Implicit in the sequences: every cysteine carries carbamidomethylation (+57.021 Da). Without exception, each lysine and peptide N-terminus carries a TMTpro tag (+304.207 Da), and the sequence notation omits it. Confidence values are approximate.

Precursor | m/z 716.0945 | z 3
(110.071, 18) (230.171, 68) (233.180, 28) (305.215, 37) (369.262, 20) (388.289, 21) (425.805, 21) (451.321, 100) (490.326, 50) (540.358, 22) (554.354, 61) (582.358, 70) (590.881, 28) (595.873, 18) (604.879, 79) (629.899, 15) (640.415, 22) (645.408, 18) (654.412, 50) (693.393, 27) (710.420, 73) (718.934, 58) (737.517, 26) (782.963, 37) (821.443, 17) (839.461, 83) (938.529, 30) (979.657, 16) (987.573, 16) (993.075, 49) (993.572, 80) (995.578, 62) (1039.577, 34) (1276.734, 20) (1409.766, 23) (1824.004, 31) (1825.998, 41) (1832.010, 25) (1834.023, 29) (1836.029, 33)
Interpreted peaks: y1 +K = 451.321, y2 +M = 582.358, y3 +Q = 710.420, y4 +E = 839.461, y5 +V = 938.529, y6 +T = 1039.577, y9 +LEQ = 1409.766, b1 +K = 737.517, b1^2 = 369.262, b2^2 +L = 425.805, b3^2 +E = 490.326, b4^2 +Q = 554.354, b5^2 +T = 604.879, b6^2 +V = 654.412, b7^2 +E = 718.934, b8^2 +Q = 782.963, y3-NH3 = 693.393, b5-H2O^2 = 595.873, b6-H2O^2 = 645.408, whole tag = 305.215
Best hit: KLEQTVEQMK
Confidence: almost certain, 99%
Elemental formula: C76[13C]21H167N17[15N]6O27S; Calculated mass: 2145.2649 Da; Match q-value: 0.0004; Organism: Homo sapiens; Neutral mass: 2145.262 Da; Order taken from the database: none

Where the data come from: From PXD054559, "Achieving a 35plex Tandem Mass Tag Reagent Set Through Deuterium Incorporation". Sample source (organism): Homo sapiens. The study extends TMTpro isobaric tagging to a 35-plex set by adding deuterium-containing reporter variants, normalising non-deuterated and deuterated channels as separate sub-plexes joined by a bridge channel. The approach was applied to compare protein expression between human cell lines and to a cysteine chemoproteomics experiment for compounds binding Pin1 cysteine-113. Sample conditions: material: cells. Protease for the digest: trypsin. Precursors were fragmented using HCD.